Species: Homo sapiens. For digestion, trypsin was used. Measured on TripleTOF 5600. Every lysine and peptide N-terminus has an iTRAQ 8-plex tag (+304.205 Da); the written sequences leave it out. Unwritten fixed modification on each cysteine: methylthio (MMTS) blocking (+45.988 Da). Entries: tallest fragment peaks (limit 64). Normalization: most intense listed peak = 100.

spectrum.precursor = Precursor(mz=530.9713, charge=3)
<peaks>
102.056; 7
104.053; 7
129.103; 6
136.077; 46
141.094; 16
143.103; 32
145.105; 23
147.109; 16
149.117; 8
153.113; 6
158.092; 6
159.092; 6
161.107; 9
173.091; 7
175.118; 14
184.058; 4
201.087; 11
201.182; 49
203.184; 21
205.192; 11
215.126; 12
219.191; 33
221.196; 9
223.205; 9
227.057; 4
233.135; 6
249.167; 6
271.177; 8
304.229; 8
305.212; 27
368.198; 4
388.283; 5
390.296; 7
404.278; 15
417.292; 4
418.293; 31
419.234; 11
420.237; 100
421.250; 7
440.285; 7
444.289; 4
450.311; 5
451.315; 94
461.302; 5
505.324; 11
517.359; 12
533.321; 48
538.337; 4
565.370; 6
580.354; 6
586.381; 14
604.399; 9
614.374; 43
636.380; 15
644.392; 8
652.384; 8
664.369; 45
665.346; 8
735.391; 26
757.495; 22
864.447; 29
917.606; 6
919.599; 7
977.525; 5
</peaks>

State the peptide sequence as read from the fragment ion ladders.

For the precursor at m/z 530.9713 in charge state 3+, the neutral mass is 1589.892 Da.

Beginning at a proton (1.007), read the b ions from the N-terminus:
b1 420.237: +419.230 = D with the terminal +304.21
b2 533.321: +113.084 = L/I
b3 664.369: +131.048 = M
b4 735.391: +71.022 = A
b5 864.447: +129.056 = E
b6 977.525: +113.078 = L/I
Last b -> MH+ - H2O (whole peptide): 595.36 = tentatively K(+304.21) + Y, order unknown

Combined: DLMAEL[gap 595.36]. These steps give only the mass of each gap. Leu and Ile weigh the same, so both are written L.

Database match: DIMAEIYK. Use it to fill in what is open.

YK(+304.21) accounts for the 595.36 gap (calc. 595.364).
The whole peptide comes to 1589.895 Da, against 1589.892 measured.

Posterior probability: 0.99
Fragment matches: imm. E 102.056; imm. M 104.053; imm. Y 136.077; AE-CO internal 173.091; AE internal 201.087; whole tag 305.212; b1 420.237; y1 451.315; a2 505.324; b2 533.321; y2 614.374; a3 636.380; b3 664.369; b4 735.391; b5 864.447; b6 977.525